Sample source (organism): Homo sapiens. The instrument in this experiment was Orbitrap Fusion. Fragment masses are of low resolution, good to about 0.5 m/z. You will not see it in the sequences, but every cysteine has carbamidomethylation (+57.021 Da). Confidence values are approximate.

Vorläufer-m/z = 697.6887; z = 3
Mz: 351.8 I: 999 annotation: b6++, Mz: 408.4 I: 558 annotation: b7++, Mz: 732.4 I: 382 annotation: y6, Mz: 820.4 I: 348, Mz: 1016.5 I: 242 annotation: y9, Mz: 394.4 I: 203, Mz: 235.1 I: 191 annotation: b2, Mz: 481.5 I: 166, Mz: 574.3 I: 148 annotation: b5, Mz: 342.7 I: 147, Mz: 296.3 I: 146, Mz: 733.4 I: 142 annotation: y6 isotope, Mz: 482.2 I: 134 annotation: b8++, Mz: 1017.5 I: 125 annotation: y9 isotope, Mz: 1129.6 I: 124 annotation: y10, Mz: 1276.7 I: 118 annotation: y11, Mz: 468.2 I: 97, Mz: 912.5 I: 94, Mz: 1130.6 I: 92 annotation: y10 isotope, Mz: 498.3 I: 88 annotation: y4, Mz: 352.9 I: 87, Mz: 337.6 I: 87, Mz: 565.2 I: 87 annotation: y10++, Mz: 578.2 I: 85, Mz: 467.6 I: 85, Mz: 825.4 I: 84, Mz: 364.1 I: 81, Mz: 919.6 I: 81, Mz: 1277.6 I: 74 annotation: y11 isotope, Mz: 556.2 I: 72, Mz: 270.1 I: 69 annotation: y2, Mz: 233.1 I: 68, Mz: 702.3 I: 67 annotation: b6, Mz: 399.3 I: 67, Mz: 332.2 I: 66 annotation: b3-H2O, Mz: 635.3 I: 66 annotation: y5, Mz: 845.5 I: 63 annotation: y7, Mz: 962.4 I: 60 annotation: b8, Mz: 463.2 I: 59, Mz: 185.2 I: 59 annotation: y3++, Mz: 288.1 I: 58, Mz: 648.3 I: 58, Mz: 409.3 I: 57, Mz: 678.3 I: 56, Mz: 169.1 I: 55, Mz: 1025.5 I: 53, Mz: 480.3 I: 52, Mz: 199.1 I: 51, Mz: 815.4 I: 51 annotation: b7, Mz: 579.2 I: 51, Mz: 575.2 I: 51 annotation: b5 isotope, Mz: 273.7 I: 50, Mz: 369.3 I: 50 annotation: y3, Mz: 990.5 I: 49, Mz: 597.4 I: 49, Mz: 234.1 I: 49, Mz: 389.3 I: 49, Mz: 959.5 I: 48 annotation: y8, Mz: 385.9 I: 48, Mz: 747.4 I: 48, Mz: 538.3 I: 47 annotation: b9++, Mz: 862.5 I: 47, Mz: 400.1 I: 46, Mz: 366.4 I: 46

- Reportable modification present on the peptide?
  Yes. To be listed: a heavy SILAC label on K18.

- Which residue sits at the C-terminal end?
  Lysine, written K.

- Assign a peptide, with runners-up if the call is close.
  HPDSHQLFIGNLPHEVDK[Label:13C(6)15N(2)], very high, 99%

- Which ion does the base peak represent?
  The ion b6++ accounts for m/z 351.8: the first 6 residues (HPDSHQ), charge 2+.

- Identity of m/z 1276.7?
  The ion at m/z 1276.7 is y11, corresponding to the last 11 residues (FIGNLPHEVDK), charge 1+.